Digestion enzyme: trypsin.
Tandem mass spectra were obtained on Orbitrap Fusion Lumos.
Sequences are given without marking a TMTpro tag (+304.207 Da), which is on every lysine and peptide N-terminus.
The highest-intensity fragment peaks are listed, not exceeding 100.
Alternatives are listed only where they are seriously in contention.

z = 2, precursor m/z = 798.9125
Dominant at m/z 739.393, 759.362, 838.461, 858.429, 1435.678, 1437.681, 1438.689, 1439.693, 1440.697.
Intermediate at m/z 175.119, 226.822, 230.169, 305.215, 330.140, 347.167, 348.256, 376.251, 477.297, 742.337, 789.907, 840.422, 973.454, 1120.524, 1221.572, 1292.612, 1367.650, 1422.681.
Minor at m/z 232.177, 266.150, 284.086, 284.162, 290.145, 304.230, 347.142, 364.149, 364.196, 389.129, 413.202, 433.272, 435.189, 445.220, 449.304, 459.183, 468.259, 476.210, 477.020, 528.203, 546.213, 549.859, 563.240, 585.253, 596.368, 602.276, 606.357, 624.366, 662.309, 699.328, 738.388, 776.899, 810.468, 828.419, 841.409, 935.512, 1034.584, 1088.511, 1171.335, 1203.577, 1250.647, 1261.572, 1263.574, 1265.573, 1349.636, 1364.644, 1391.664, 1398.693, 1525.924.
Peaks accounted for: {"175.119": "y1 +R", "290.145": "y2 +D", "347.167": "y3 +G", "476.210": "y4 +E", "563.240": "y5 +S", "662.309": "y6 +V", "759.362": "y7 +P", "858.429": "y8 +V", "973.454": "y9 +D", "1120.524": "y10 +F", "1221.572": "y11 +T", "376.251": "b1 +A", "477.297": "b2 +T", "624.366": "b3 +F", "739.393": "b4 +D", "838.461": "b5 +V", "935.512": "b6 +P", "1034.584": "b7 +V", "1250.647": "b9 +SE", "330.140": "y3-NH3", "459.183": "y4-NH3", "546.213": "y5-NH3", "742.337": "y7-NH3", "840.422": "y8-H2O", "841.409": "y8-NH3", "606.357": "b3-H2O", "348.256": "a1", "449.304": "a2", "596.368": "a3", "810.468": "a5", "789.907": "precursor-H2O 2+", "266.150": "int(PVS-H2O)", "284.162": "int(PVS)", "364.149": "int(TFD)", "389.129": "int(SEGD)", "413.202": "int(PVSE)", "585.253": "int(PVSEGD)", "305.215": "whole tag"}
Candidate: ATFDVPVSEGDR, 0.99
Theoretical neutral mass: 1595.8116 Da | Bonds covered: 11 of 11 | Protein match: DUF4097 domain-containing protein (Bd2093, Q6MLC0) | Precursor neutral mass: 1595.810 Da | Residues whose order the peaks leave open: none